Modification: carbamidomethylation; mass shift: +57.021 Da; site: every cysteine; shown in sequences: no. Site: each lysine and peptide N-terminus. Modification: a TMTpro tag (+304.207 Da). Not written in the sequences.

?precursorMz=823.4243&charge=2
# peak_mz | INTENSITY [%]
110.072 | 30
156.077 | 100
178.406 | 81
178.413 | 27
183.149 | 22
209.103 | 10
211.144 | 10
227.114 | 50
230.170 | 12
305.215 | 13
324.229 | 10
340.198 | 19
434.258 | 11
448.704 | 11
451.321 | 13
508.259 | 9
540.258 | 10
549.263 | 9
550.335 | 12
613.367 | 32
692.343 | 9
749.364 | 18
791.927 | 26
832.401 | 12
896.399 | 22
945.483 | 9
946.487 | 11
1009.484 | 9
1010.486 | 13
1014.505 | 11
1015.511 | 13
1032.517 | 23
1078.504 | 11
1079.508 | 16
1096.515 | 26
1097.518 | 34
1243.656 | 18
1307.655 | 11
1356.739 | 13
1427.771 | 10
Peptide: EEEGM(+15.99)LSPILAH
Probability correct: 0.99
Mods: oxidation on M5
Chemical formula: C65[13C]7H117N15[15N]2O24S
Monoisotopic mass: 1644.8354 Da
Matched intensity: 53%
Observed mass: 1644.834 Da
Cleavage: one end was not made by the enzyme
Stretches of unproven order: P8-I9
Matched peaks: {"110.07": "immonium H", "156.08": "y1", "209.10": "y2-18", "227.11": "y2", "305.22": "tag ion", "324.23": "int(PIL)", "340.20": "y3", "434.26": "b1", "550.34": "y5", "692.34": "b3", "749.36": "b4", "832.40": "b5-64", "896.40": "b5", "945.48": "b6-64", "1009.48": "b6", "1032.52": "b7-64", "1078.50": "b7-18", "1096.52": "b7", "1097.52": "b7 13C"}

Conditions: Origin (species): Homo sapiens. The sample was digested using trypsin. These are HCD spectra acquired on Orbitrap Fusion Lumos.